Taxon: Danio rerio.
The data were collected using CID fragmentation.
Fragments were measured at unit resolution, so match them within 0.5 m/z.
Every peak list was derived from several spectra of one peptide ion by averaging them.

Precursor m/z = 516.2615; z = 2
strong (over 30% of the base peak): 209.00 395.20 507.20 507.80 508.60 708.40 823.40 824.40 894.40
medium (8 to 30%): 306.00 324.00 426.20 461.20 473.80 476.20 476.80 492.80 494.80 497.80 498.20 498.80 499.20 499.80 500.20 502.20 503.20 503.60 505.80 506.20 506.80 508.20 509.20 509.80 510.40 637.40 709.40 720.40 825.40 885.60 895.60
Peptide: HADAIETFK
Probability: 0.99
Monoisotopic mass: 1030.5084 Da; Intensity explained: 51%; Cleavages seen: 3 of 8
Annotated peaks: 708.40 = y6, 823.40 = y7, 894.40 = y8, 209.00 = b2, 324.00 = b3, 506.20 = y4-H2O, 306.00 = b3-H2O, 720.40 = b7-H2O, 395.20 = y3 or b4, 637.40 = y5 or b6, 507.20 = precursor-H2O^2, 709.40 = y6+i, 824.40 = y7+i, 895.60 = y8+i